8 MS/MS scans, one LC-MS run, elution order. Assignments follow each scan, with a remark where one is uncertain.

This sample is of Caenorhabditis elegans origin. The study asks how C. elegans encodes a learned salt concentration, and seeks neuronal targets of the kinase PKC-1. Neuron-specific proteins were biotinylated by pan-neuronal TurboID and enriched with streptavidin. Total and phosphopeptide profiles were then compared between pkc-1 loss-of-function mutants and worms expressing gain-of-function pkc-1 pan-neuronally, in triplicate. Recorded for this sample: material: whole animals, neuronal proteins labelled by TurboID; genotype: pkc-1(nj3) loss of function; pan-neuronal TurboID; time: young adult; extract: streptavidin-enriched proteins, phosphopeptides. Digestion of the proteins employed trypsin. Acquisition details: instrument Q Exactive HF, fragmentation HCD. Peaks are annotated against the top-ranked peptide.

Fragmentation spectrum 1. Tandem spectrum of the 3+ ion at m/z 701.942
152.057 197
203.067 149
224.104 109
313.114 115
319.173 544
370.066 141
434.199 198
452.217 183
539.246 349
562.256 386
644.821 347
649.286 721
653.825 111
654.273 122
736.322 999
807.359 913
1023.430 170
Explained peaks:
| m/z | ion |
|---|---|
| 319.173 | y3 |
| 434.199 | y4 |
| 562.256 | y5 |
| 649.286 | y6 |
| 736.322 | y7 |
| 807.359 | y8 |
| 1023.430 | y10 |
| 203.067 | b2 |
| 370.066 | b3 |
| 539.246 | b6-H3PO4 |
| 654.273 | b7-H3PO4 |
Match: SDS[Phospho]PGLDSQNSEASSQDSGR (95%)
Share of listed intensity explained: 82%

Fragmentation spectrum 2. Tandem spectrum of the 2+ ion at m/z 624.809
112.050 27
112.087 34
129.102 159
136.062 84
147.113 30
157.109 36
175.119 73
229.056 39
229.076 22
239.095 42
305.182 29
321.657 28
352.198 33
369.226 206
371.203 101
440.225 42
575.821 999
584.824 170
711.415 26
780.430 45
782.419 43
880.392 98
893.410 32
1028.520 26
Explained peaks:
| m/z | ion |
|---|---|
| 175.119 | y1 |
| 369.226 | y3 |
| 711.415 | y7 |
| 371.203 | b3 |
| 880.392 | b8 |
| 157.109 | y1-H2O |
| 352.198 | y3-NH3 |
| 780.430 | y8-H3PO4 |
| 440.225 | b4-H3PO4 |
| 782.419 | b8-H3PO4 |
| 575.821 | precursor-H3PO4++ |
| 112.087 | Imm-R-NH3 |
Match: RVDS[Phospho]ASAIPPR (90%)
Share of listed intensity explained: 72%

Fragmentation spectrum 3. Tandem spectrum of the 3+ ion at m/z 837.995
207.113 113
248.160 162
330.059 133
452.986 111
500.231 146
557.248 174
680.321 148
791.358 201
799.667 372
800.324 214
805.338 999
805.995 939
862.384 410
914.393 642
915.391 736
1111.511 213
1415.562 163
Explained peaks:
| m/z | ion |
|---|---|
| 248.160 | y2 |
| 791.358 | y7 |
| 862.384 | y8 |
| 500.231 | y9++ |
| 557.248 | y10++ |
| 1415.562 | b12-H3PO4 |
| 805.338 | precursor-H3PO4+++ |
Match: S[Phospho]ESEERELEDDNHAENGENTK (65%); alternatively SES[Phospho]EERELEDDNHAENGENTK (20%)
The peaks do not settle the modification site.

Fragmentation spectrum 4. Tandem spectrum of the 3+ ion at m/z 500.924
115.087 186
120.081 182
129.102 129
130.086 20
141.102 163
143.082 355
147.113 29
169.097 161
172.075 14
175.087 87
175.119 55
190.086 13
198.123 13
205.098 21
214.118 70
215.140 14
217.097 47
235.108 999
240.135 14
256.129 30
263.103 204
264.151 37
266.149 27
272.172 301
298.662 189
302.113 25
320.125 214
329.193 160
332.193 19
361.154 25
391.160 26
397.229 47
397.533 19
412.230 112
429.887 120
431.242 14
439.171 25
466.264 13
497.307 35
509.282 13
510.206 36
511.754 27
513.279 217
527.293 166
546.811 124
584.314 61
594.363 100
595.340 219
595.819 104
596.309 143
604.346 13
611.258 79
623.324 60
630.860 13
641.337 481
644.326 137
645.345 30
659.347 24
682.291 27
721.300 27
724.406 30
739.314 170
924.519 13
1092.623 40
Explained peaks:
| m/z | ion |
|---|---|
| 175.119 | y1 |
| 329.193 | y3 |
| 527.293 | y5 |
| 264.151 | y5++ |
| 511.754 | y9++ |
| 644.326 | y12++ |
| 429.887 | y12+++ |
| 143.082 | b2 |
| 214.118 | b3 |
| 412.230 | y4-H2O |
| 509.282 | y5-H2O |
| 596.309 | y6-H3PO4 |
| 298.662 | y6-H3PO4++ |
| 724.406 | y7-H3PO4 |
| 924.519 | y9-H3PO4 |
| 1092.623 | y11-H3PO4 |
| 546.811 | y11-H3PO4++ |
| 595.340 | y12-H3PO4++ |
| 630.860 | y13-H3PO4++ |
| 115.087 | a2 |
| 240.135 | internal AAP |
| 256.129 | internal PAS |
| 266.149 | internal APP |
| 466.264 | internal PPASL |
| 497.307 | internal PASLK |
| 594.363 | internal PPASLK |
Match: AAAPPASLKS[Phospho]PTPGR (90%); alternatively AAAPPASLKSPT[Phospho]PGR (5%)
The peaks do not settle the modification site.
Share of listed intensity explained: 37%

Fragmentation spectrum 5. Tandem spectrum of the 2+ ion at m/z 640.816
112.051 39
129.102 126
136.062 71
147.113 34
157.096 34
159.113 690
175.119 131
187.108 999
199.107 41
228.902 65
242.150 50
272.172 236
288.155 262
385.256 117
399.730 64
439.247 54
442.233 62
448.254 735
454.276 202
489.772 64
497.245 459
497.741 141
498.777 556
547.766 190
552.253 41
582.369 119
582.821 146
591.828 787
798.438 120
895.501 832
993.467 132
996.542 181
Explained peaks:
| m/z | ion |
|---|---|
| 175.119 | y1 |
| 272.172 | y2 |
| 385.256 | y3 |
| 552.253 | y4 |
| 993.467 | y8 |
| 497.245 | y8++ |
| 547.766 | y9++ |
| 187.108 | b2 |
| 288.155 | b3 |
| 454.276 | y4-H3PO4 |
| 582.369 | y5-H3PO4 |
| 399.730 | y7-H3PO4++ |
| 895.501 | y8-H3PO4 |
| 448.254 | y8-H3PO4++ |
| 996.542 | y9-H3PO4 |
| 498.777 | y9-H3PO4++ |
| 159.113 | a2 |
| 591.828 | precursor-H3PO4++ |
| 199.107 | internal TP |
| 442.233 | internal PSEK |
Match: SVTPSEKS[Phospho]LPR (99%)
Share of listed intensity explained: 88%

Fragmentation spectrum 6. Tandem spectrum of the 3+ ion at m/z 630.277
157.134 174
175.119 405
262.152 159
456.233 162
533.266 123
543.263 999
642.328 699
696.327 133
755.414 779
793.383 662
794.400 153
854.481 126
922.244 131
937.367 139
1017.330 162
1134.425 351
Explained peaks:
| m/z | ion |
|---|---|
| 175.119 | y1 |
| 456.233 | y4 |
| 543.263 | y5 |
| 642.328 | y6 |
| 755.414 | y7 |
| 854.481 | y8 |
| 922.244 | b8 |
| 1134.425 | b10 |
| 937.367 | b9-H3PO4 |
| 1017.330 | b9-H2O |
Match: GNS[Phospho]HEDDSIVIVSSGHR (70%); alternatively GNSHEDDS[Phospho]IVIVSSGHR (20%)
The peaks do not settle the modification site.

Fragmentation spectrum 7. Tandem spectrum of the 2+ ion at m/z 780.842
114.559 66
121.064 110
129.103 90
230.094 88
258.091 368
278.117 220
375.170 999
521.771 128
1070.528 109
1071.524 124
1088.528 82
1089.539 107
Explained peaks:
| m/z | ion |
|---|---|
| 278.117 | y2 |
| 375.170 | y3 |
| 1088.528 | b10-H3PO4 |
| 230.094 | internal PC[Carbamidomethyl]-CO |
| 258.091 | internal PC[Carbamidomethyl] |
| 1089.539 | b10-H3PO4 isotope |
Match: KYGINQETT[Phospho]APC[Carbamidomethyl]V (30%); alternatively KYGINQET[Phospho]TAPC[Carbamidomethyl]V (30%)
The peaks do not settle the modification site.

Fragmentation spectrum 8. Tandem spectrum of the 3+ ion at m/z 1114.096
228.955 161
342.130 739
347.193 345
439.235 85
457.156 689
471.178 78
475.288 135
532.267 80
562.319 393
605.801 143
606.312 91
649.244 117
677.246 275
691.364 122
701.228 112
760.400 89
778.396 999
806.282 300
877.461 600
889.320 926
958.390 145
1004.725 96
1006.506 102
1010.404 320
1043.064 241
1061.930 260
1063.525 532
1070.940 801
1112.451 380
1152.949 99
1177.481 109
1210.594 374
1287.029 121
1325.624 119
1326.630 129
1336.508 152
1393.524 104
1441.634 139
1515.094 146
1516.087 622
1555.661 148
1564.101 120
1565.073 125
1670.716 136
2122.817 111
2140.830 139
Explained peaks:
| m/z | ion |
|---|---|
| 347.193 | y3 |
| 475.288 | y4 |
| 562.319 | y5 |
| 691.364 | y6 |
| 778.396 | y7 |
| 877.461 | y8 |
| 439.235 | y8++ |
| 1006.506 | y9 |
| 1063.525 | y10 |
| 532.267 | y10++ |
| 1210.594 | y11 |
| 605.801 | y11++ |
| 1325.624 | y12 |
| 1555.661 | y14 |
| 1670.716 | y15 |
| 1070.940 | y19++ |
| 1393.524 | y24++ |
| 1043.064 | y27+++ |
| 1061.930 | y19-H2O++ |
| 1112.451 | y20-H3PO4++ |
| 1287.029 | y23-H3PO4++ |
| 1515.094 | y27-H3PO4++ |
| 342.130 | internal PDE |
| 457.156 | internal PDED |
| 677.246 | internal PDEDGY |
| 701.228 | internal PEDEDD |
| 1326.630 | y12 isotope |
Match: VNPDEDGYET[Phospho]PEDEDDDDFGEVSESKAEK (99%)
Share of listed intensity explained: 68%